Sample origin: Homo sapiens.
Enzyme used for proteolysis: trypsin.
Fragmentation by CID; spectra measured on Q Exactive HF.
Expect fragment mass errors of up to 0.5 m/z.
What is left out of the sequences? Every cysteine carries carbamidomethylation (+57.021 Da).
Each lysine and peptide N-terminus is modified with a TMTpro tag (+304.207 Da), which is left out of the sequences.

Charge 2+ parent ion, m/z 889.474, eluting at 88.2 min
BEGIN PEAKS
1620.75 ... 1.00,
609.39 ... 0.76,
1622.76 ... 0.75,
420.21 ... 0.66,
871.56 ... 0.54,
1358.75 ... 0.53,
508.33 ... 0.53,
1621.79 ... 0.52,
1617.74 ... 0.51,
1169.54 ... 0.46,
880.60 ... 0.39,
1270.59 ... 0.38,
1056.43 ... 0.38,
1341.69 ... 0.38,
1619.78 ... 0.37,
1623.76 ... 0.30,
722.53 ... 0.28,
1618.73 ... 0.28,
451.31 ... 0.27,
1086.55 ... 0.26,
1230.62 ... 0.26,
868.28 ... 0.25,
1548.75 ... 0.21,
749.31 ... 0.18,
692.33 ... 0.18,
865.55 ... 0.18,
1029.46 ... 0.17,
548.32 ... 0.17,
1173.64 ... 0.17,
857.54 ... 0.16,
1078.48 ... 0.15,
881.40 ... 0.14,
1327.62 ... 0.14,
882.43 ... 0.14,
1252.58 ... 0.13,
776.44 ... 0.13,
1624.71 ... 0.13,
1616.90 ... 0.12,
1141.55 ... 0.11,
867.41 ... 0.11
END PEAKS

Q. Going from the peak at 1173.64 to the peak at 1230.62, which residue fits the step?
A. Here the gap is 56.98, a match for glycine (G) with its residue mass of 57.02.

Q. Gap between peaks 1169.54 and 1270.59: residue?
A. Gap: 101.05 | Match: threonine (T) | Residue mass: 101.05

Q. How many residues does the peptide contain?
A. It contains 11 residues.

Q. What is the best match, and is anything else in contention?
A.
#1 DQGSGFCITGK - secure

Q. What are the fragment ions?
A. [(420.21, "b1"), (451.31, "y1"), (508.33, "y2"), (548.32, "b2"), (609.39, "y3"), (692.33, "b4"), (722.53, "y4"), (749.31, "b5"), (865.55, "y5-17"), (880.60, "prec-18^2"), (1029.46, "y6"), (1056.43, "b7"), (1086.55, "y7"), (1141.55, "a8"), (1169.54, "b8"), (1173.64, "y8"), (1230.62, "y9"), (1252.58, "b9-18"), (1270.59, "b9"), (1327.62, "b10"), (1341.69, "y10-17"), (1358.75, "y10")]

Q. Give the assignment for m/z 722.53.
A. The ion y4 accounts for m/z 722.53: the last 4 residues (ITGK), charge 1+.